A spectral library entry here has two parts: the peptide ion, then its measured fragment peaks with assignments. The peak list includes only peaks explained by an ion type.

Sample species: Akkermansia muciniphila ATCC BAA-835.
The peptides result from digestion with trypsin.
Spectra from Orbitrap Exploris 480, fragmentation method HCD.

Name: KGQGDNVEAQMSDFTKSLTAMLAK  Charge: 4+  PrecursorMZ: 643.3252
101.071:14% <Imm-Q>;
102.055:47% <Imm-E>;
104.053:17% <Imm-M>;
120.081:15% <Imm-F>;
129.102:35% <y1-H2O>;
130.086:6% <y1-NH3>;
147.113:14% <y1>;
155.082:5% <int(TA-H2O)>;
173.092:4% <int(TA)>;
186.123:4% <b2>;
200.103:22% <int(AQ)>;
200.139:4% <y2-H2O>;
201.124:4% <y2-NH3>;
218.150:19% <y2>;
229.118:4% <int(VE)>;
230.149:5% <int(TK)>;
300.642:6% <b6 2+>;
314.182:5% <b3>;
329.145:4% <int(DNV)>;
331.234:13% <y3>;
334.107:4% <int(MSD)>;
350.177:9% <b7 2+>;
406.183:7% <b8-NH3 2+>;
414.697:10% <b8 2+>;
450.213:6% <b9 2+>;
451.183:4% <int(SDFT)>;
462.275:9% <y4>;
468.220:4% <b5-H2O>;
481.788:4% <y9 2+>;
486.232:15% <b5>;
532.316:4% <y10 2+>;
533.312:9% <y5>;
582.263:4% <b6-H2O>;
583.246:21% <b6-NH3>;
600.273:100% <b6>;
605.850:12% <y11 2+>;
634.359:21% <y6>;
663.363:12% <y12 2+>;
671.347:10% <a7>;
681.328:4% <b7-H2O>;
682.317:10% <b7-NH3>;
697.869:5% <y13-H2O 2+>;
699.342:92% <b7>;
706.876:62% <y13 2+>;
747.446:7% <y7>;
763.397:7% <y14-H2O 2+>;
772.398:81% <y14 2+>;
810.370:3% <b8-H2O>;
811.355:5% <b8-NH3>;
816.464:3% <y8-H2O>;
827.421:14% <y15-H2O 2+>;
827.918:43% <y15-NH3 2+>;
828.395:79% <b8>;
834.477:29% <y8>;
836.428:30% <y15 2+>;
862.948:6% <y16-H2O 2+>;
863.438:7% <y16-NH3 2+>;
871.947:71% <y16 2+>;
882.402:3% <b9-NH3>;
899.420:18% <b9>;
912.408:3% <b17 2+>;
927.461:18% <y17-H2O 2+>;
936.467:32% <y17 2+>;
962.576:14% <y9>;
1027.480:13% <b10>;
1063.620:14% <y10>;
1210.692:6% <y11>;
1412.738:10% <y13>
ID confidence: 90%

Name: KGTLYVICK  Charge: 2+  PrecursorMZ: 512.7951
101.108:6% <a1>;
129.102:100% <y1-H2O>;
130.086:6% <y1-NH3>;
136.076:9% <Imm-Y>;
147.113:12% <y1>;
186.125:4% <b2>;
232.113:3% <y2-H2O>;
233.095:3% <y2-NH3>;
250.122:30% <y2>;
363.205:13% <y3>;
400.258:3% <b4>;
462.277:10% <y4>;
503.782:7% <precursor-H2O 2+>;
504.286:24% <precursor-NH3 2+>;
545.307:3% <b5-H2O>;
546.296:3% <b5-NH3>;
563.319:5% <b5>;
625.334:9% <y5>;
645.361:7% <b6-NH3>;
662.385:23% <b6>;
758.453:3% <b7-NH3>;
775.475:11% <b7>;
839.471:8% <y7>;
878.492:8% <b8>;
896.490:41% <y8>
ID confidence: 99%

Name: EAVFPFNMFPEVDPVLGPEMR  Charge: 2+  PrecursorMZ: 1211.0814
104.053:7% <Imm-M>;
120.081:43% <Imm-F>;
173.092:6% <a2>;
175.118:8% <y1>;
201.087:18% <b2>;
268.166:5% <int(LGP)>;
282.146:7% <b3-H2O>;
300.156:30% <b3>;
359.172:29% <int(PFN)>;
490.212:22% <int(PFNM)>;
506.239:5% <int(FPFN)>;
532.256:6% <y4>;
589.277:27% <y5>;
637.279:22% <int(PFNMF)>;
702.360:12% <y6>;
788.362:7% <b7-NH3>;
898.483:91% <y8>;
919.408:8% <b8-NH3>;
936.431:10% <b8>;
1013.508:17% <y9>;
1083.502:6% <b9>;
1112.594:7% <y10>;
1338.674:100% <y12>;
1485.752:31% <y13>;
1616.774:9% <y14>;
1974.971:5% <y17>;
1975.965:7% <y17 iso1>
ID confidence: 99%

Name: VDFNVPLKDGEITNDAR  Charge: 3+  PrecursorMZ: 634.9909
120.081:41% <Imm-F>;
175.119:12% <y1>;
183.149:15% <int(PL-CO)>;
186.123:9% <int(NV-CO)>;
187.108:16% <a2>;
197.128:5% <int(VP)>;
211.144:10% <int(PL)>;
214.119:6% <int(NV)>;
215.102:24% <b2>;
234.124:4% <int(FN-CO)>;
235.108:5% <int(DF-CO)>;
242.188:3% <int(LK)>;
246.156:44% <y2>;
262.119:31% <int(FN)>;
263.103:5% <int(DF)>;
288.641:2% <y5 2+>;
339.239:8% <int(PLK)>;
344.160:2% <b3-H2O>;
361.186:10% <y3>;
362.173:7% <b3>;
377.146:20% <int(DFN)>;
448.221:6% <a4>;
454.265:9% <int(PLKD)>;
458.205:3% <b4-H2O>;
459.186:6% <b4-NH3>;
475.227:13% <y4>;
476.215:24% <b4>;
547.288:4% <a5>;
558.260:3% <b5-NH3>;
559.776:35% <y10 2+>;
575.283:9% <b5>;
576.274:42% <y5>;
616.315:9% <y11 2+>;
655.838:7% <b12-NH3 2+>;
656.340:7% <b12-NH3 2+ iso1>;
664.844:100% <y12 2+>;
672.332:2% <b6>;
689.358:19% <y6>;
714.379:19% <y13 2+>;
762.892:2% <b14-H2O 2+>;
771.898:8% <b14 2+>;
818.402:4% <y7>;
836.422:4% <y15-NH3 2+>;
844.935:23% <y15 2+>;
875.421:26% <y8>;
893.939:4% <y16-NH3 2+>;
902.448:21% <y16 2+>;
990.449:40% <y9>;
1118.544:15% <y10>;
1214.599:6% <b11>;
1231.622:6% <y11>;
1328.683:26% <y12>
ID confidence: 99%

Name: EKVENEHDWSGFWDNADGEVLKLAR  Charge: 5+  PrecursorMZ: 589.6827
110.072:6% <Imm-H>;
120.081:69% <Imm-F>;
159.092:100% <Imm-W>;
175.119:13% <y1>;
240.134:13% <b2-H2O>;
246.158:10% <y2>;
286.142:6% <int(GEV)>;
350.249:7% <y6 2+>;
357.217:7% <b3>;
359.243:15% <y3>;
443.279:34% <y8 2+>;
487.334:19% <y4>;
500.793:49% <y9 2+>;
536.313:35% <y10 2+>;
584.823:10% <y11-NH3 2+>;
593.336:47% <y11 2+>;
600.420:27% <y5>;
642.334:35% <y12-NH3 2+>;
647.279:23% <b11-H2O 2+>;
650.846:40% <y12 2+>;
656.278:26% <b11 2+>;
699.489:20% <y6>;
720.821:9% <b12-H2O 2+>;
729.817:27% <b12 2+>;
735.374:13% <y13-NH3 2+>;
743.895:8% <y13 2+>;
880.370:11% <b14 2+>;
885.552:18% <y8>;
1000.578:10% <y9>
ID confidence: 99%

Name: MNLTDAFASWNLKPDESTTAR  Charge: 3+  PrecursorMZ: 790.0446
102.055:13% <Imm-E>;
104.053:42% <Imm-M>;
120.081:27% <Imm-F>;
159.092:11% <Imm-W>;
175.119:13% <y1>;
187.144:8% <int(LT-CO)>;
197.129:10% <int(LT-H2O)>;
215.140:10% <int(LT)>;
229.064:10% <b2-NH3>;
246.091:71% <b2>;
359.174:16% <b3>;
664.329:14% <y6>;
709.356:8% <y12 2+>;
752.873:12% <y13 2+>;
788.395:24% <y14 2+>;
861.930:29% <y15 2+>;
876.405:100% <y8>;
897.444:29% <y16 2+>;
954.958:44% <y17 2+>;
987.487:23% <y9-NH3>;
1004.499:31% <y9>;
1005.486:70% <y18 2+>;
1053.009:11% <y19-H2O 2+>;
1062.024:27% <y19 2+>;
1119.055:10% <y20 2+>;
1231.617:21% <y11>;
1504.735:7% <y13>
ID confidence: 99%